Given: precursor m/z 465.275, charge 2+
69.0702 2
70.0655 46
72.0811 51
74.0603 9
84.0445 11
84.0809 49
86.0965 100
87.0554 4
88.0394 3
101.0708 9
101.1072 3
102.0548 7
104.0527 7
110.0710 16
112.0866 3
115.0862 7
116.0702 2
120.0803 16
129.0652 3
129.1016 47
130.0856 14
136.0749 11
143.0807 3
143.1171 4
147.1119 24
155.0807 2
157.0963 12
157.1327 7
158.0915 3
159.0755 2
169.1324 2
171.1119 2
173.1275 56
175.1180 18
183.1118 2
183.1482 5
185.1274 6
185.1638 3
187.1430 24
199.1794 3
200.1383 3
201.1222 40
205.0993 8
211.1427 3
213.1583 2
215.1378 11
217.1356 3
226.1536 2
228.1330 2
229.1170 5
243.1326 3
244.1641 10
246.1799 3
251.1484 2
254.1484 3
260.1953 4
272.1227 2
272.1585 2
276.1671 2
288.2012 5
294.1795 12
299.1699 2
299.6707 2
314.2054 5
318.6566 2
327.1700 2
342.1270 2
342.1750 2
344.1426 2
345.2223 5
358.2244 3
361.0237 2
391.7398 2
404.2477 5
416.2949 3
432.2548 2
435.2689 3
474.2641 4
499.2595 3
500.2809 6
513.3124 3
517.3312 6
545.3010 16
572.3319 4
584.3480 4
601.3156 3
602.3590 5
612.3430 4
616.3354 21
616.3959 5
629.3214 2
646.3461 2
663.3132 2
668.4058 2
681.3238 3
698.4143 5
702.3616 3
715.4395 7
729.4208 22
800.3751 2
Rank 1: SILAAEAVR [confident]
PTMs: none
Intensity explained: 41%
Cleavages seen: 6 of 8
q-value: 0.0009
Annotation: 175.1180: y_1; 345.2223: y_3; 474.2641: y_4; 545.3010: y_5; 616.3354: y_6; 729.4208: y_7; 201.1222: b_2; 314.2054: b_3; 158.0915: y_1-NH3; 299.6707: y_6-H2O++; 183.1118: b_2-H2O; 173.1275: a_2; 272.1227: int(AAE); 72.0811: imm(V); 84.0445: imm(E-H2O); 86.0965: imm(L/I); 102.0548: imm(E); 112.0866: imm(R-NH3)
Apparently also in the isolation window: LSHANSAVVLSAVK, 3+, precursor 465.94. Ions: 147.1119: y_1; 246.1799: y_2; 404.2477: y_4; 517.3312: y_5; 616.3959: y_6; 681.3238: b_7

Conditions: Sample: Sparus aurata. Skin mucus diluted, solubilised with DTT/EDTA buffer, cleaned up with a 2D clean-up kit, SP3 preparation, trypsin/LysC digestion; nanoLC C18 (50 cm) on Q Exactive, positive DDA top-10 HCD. The sample: material: skin mucus; treatment: hypoxia. Digestion protease: trypsin. The instrument in this experiment was Q Exactive.